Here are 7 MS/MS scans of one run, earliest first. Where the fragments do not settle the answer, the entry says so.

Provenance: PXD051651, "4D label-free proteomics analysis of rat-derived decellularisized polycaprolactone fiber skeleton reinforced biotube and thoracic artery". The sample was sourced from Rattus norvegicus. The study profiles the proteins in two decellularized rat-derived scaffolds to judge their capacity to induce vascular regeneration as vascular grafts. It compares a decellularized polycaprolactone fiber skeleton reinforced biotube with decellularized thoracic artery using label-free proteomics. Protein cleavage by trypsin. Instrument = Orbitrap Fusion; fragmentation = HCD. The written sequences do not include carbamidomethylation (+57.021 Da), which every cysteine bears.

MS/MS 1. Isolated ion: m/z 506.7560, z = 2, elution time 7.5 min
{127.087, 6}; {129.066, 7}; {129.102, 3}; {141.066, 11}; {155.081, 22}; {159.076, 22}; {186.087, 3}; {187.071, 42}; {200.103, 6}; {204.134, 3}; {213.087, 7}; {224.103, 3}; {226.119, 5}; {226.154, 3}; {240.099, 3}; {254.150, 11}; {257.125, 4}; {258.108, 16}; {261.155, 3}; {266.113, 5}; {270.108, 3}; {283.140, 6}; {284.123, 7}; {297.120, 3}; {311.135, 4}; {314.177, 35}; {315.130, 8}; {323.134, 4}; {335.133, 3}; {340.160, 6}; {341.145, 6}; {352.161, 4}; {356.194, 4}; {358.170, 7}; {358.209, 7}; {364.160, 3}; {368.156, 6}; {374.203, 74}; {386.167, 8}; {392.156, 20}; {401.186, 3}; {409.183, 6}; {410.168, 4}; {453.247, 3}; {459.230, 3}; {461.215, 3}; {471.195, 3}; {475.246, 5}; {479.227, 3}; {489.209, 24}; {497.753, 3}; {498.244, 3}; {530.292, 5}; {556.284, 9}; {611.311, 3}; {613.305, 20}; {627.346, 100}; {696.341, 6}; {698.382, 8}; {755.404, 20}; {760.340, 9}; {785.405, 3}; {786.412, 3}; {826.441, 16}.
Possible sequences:
1) GEAGAPGVP[Oxidation]GGK, leaning, 75%
Peak annotations:
internal PG-CO: 127.09
internal AG: 129.07
y1-H2O: 129.10
internal PG: 155.08
a2: 159.08
b2: 187.07
internal AGA: 200.10
y2: 204.13
internal GAP: 226.12
b3-H2O: 240.10
internal PGV: 254.15
b3: 258.11
y3: 261.16
internal GAPG: 283.14
b4-H2O: 297.12
y7 2+: 314.18
b4: 315.13
y4-H2O: 356.19
a5: 358.17
b5-H2O: 368.16
y4: 374.20
b5: 386.17
precursor-H2O 2+: 497.75
precursor-NH3 2+: 498.24
y6: 530.29
y7: 627.35
y8: 698.38
y9: 755.40
y10: 826.44

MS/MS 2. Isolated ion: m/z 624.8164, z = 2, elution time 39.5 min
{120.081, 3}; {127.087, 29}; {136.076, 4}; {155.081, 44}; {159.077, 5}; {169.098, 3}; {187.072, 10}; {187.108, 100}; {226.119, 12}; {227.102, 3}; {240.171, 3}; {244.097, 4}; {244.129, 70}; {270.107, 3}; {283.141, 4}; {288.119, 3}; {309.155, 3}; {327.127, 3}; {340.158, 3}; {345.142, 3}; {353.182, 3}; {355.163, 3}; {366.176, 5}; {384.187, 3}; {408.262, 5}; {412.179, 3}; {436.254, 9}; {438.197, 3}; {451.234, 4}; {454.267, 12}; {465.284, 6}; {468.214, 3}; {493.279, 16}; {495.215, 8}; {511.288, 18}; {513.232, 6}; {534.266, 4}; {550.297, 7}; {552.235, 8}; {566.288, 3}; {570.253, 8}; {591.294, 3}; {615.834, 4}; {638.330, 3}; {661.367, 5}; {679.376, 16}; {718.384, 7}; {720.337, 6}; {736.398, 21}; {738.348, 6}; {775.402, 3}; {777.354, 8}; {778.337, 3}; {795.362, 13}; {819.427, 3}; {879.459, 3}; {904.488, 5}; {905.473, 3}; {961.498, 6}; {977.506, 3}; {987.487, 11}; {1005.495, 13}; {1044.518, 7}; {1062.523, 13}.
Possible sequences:
1) GETGPAGPAGPIGPA, confident, 99%
Specificity: one end was not made by the enzyme
Residues whose order the peaks leave open: G1-E2, P5-A6, P8-A9, P11-I12, P14-A15
Peak annotations:
internal GP-CO: 127.09
internal GP: 155.08
a2: 159.08
y2-H2O: 169.10
b2: 187.07
y2: 187.11
y3-H2O: 226.12
y3: 244.13
b3-H2O: 270.11
internal GPAG: 283.14
b3: 288.12
b4-H2O: 327.13
b4: 345.14
internal PAGPI: 436.25
y5: 454.27
internal PAGPIG: 493.28
b6-H2O: 495.22
y6: 511.29
b6: 513.23
b7-H2O: 552.24
b7: 570.25
y8: 679.38
b9-H2O: 720.34
y9: 736.40
b9: 738.35
b10-H2O: 777.35
b10: 795.36
y11: 904.49
y12: 961.50
a12: 977.51
b12-H2O: 987.49
b12: 1005.50
b13-H2O: 1044.52
b13: 1062.52

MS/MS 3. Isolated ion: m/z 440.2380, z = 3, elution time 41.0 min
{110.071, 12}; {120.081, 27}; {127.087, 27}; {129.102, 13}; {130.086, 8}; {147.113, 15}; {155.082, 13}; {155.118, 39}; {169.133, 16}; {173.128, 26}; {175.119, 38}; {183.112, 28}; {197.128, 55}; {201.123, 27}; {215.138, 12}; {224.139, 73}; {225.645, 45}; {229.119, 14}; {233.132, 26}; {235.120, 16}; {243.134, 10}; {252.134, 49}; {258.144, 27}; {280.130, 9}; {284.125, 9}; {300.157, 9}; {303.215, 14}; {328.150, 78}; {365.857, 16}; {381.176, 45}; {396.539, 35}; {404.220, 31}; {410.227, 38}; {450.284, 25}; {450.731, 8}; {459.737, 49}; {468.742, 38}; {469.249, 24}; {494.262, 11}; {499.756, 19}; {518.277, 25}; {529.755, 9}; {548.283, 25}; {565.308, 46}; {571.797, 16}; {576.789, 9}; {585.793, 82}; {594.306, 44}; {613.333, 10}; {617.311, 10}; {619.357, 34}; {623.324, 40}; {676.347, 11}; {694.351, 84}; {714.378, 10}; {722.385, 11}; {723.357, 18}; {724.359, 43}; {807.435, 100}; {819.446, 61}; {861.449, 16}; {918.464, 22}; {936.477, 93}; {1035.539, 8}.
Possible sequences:
1) IST[Dehydrated]VELEDFKR, leaning, 75%
2) IS[Dehydrated]TVELEDFKR, doubtful, 10%
The peaks do not settle the modification site.
Peak annotations, taking the likeliest candidate:
F immonium: 120.08
a2: 173.13
y1: 175.12
b2-H2O: 183.11
b2: 201.12
internal EL-CO: 215.14
y3 2+: 225.65
internal VE: 229.12
internal EL: 243.13
y2: 303.22
y6 2+: 404.22
y3: 450.28
y7-H2O 2+: 459.74
y7 2+: 468.74
b5-H2O: 494.26
y8 2+: 518.28
y4-NH3: 548.28
y4: 565.31
y10-H2O 2+: 594.31
y5-H2O: 676.35
y5: 694.35
y6: 807.44
y7-H2O: 918.46
y7: 936.48
y8: 1035.54

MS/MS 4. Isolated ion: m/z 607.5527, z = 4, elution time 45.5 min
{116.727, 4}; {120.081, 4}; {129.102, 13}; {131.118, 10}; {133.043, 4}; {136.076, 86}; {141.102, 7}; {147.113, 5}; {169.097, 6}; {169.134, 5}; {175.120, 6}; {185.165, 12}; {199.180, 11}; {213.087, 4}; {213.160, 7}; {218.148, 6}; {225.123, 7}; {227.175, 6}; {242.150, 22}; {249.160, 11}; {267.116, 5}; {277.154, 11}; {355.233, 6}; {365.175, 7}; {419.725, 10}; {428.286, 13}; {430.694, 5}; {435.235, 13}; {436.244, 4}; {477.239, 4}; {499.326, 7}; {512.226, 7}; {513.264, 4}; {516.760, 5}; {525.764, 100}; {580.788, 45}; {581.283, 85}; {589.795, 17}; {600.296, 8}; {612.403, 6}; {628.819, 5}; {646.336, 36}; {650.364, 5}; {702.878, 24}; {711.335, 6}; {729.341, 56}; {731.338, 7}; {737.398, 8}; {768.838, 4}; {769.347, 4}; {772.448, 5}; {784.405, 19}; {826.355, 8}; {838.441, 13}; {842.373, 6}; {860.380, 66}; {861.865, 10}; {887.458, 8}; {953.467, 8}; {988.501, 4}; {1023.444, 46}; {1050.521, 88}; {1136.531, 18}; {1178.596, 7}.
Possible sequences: none found

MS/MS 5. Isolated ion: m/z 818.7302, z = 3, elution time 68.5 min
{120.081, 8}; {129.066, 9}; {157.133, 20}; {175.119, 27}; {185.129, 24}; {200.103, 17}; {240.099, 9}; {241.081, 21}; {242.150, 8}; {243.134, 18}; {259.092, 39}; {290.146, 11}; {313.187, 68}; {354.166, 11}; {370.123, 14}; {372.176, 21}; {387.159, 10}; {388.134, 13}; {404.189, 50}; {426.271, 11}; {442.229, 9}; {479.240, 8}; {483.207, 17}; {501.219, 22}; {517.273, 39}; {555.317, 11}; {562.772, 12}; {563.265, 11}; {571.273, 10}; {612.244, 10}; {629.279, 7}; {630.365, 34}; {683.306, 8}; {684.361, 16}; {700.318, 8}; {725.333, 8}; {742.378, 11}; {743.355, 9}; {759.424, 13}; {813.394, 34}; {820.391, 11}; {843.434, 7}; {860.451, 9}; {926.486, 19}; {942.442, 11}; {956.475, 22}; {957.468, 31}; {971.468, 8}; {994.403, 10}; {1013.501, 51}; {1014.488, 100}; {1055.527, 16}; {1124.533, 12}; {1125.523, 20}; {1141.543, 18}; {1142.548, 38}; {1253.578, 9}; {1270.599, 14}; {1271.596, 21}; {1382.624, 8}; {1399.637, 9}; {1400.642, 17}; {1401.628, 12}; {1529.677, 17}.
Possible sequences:
1) IAQLEEELEEEQGNT[Dehydrated]ELINDR, tentative, 60%
2) IAQLEEELEEEQGNTE[Dehydrated]LINDR, doubtful, 15%
The peaks do not settle the modification site.
Peak annotations, taking the likeliest candidate:
a2: 157.13
y1: 175.12
b2: 185.13
internal AQ: 200.10
internal EE-H2O: 241.08
internal QL: 242.15
internal LE: 243.13
internal EE: 259.09
y2: 290.15
b3: 313.19
internal LEE-H2O: 354.17
internal EEE-H2O: 370.12
internal LEE: 372.18
y3-NH3: 387.16
internal EEE: 388.13
y3: 404.19
b4: 426.27
internal AQLE: 442.23
internal LEEE: 501.22
y4: 517.27
b5: 555.32
y10-NH3 2+: 562.77
y10 2+: 571.27
y5: 630.37
b6: 684.36
y12 2+: 700.32
y6-NH3: 742.38
b7: 813.39
b8: 926.49
y8: 956.48
y9: 1013.50
b9: 1055.53
y10-NH3: 1124.53
y10: 1141.54
y11-NH3: 1253.58
y11: 1270.60
y12-NH3: 1382.62
y12: 1399.64

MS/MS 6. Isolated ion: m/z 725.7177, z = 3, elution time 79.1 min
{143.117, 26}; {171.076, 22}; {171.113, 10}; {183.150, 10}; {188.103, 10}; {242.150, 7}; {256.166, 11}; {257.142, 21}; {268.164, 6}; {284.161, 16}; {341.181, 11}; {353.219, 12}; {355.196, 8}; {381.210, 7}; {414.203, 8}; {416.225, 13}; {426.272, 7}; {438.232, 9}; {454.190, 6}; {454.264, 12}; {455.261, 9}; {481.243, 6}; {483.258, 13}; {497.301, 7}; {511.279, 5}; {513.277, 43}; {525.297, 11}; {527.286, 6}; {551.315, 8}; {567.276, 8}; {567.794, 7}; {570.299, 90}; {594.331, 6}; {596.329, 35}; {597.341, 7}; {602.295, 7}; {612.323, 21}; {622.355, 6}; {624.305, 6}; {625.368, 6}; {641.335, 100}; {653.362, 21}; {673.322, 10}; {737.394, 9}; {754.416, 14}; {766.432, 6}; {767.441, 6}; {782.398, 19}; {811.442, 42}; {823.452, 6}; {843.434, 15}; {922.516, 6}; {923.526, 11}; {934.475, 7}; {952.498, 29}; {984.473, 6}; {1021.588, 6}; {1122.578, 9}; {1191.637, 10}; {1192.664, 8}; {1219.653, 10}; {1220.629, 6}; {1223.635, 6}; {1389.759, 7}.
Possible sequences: no peptide assigned

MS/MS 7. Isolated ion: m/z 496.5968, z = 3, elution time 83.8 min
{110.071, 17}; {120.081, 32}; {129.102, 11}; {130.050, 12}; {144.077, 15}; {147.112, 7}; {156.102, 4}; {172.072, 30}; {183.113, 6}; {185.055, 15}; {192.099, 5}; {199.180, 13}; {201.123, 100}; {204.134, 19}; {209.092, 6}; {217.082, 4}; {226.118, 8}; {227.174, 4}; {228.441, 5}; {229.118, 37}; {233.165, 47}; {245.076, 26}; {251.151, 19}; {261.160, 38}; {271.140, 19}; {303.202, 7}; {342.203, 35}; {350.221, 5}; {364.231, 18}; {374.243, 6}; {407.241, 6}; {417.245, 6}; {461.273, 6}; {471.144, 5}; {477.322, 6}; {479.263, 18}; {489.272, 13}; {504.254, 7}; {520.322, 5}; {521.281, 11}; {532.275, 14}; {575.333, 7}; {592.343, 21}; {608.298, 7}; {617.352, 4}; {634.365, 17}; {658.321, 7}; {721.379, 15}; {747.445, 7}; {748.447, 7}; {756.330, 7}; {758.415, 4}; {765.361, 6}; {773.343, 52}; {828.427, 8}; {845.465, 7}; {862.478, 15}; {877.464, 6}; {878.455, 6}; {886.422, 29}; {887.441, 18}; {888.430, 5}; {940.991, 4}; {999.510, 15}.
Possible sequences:
1) DIIFLLDGS[Dehydrated]DNVGK, leaning, 70%
2) DIIFLLD[Dehydrated]GSDNVGK, doubtful, 15%
The peaks do not settle the modification site.
Peak annotations, taking the likeliest candidate:
F immonium: 120.08
y1-H2O: 129.10
y1: 147.11
internal S[Dehydrated]D: 185.06
internal II-CO: 199.18
a2: 201.12
y2: 204.13
internal II: 227.17
b2: 229.12
internal IF-CO: 233.17
internal IF: 261.16
internal NVG: 271.14
y3: 303.20
b3: 342.20
internal IIF: 374.24
y4: 417.25
a4: 461.27
b4: 489.27
y5: 532.28
y7: 658.32
y8: 773.34
y9: 886.42
y10: 999.51